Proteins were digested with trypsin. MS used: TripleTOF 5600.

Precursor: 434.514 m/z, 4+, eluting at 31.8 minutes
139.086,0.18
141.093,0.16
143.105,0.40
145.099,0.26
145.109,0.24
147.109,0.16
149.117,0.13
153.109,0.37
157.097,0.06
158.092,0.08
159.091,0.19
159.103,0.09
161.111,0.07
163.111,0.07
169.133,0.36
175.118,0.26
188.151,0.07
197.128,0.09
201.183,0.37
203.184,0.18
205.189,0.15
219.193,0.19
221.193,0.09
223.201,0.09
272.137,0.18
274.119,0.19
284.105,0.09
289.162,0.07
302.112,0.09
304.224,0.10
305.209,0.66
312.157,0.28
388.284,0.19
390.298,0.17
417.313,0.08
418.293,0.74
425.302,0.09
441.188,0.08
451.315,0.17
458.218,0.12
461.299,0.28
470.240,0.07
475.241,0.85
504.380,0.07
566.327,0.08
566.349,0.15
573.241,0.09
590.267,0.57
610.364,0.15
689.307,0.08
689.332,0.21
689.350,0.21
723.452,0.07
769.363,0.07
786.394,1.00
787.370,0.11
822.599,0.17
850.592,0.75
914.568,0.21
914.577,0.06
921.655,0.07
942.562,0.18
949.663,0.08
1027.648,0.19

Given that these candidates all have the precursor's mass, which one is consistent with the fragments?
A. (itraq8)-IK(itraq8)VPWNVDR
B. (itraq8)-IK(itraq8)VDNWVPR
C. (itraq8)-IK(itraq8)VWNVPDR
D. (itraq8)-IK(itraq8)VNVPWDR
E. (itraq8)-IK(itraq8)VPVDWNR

E; (itraq8)-IK(itraq8)VPVDWNR.

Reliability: secure, 99%
Assignments: 158.09 [y1-NH3+], 159.09 [Imm-W], 169.13 [internal VP-CO], 175.12 [y1+], 197.13 [internal VP], 272.14 [y2-NH3+], 274.12 [internal DW-CO], 289.16 [y2+], 302.11 [internal DW], 305.21 [whole tag], 312.16 [internal PVD], 390.30 [a1+], 418.29 [b1+], 458.22 [y3-NH3+], 475.24 [y3+], 573.24 [y4-NH3+], 590.27 [y4+], 689.33 [y5+], 769.36 [y6-NH3+], 786.39 [y6+], 822.60 [a2+], 850.59 [b2+], 921.66 [a3+], 949.66 [b3+]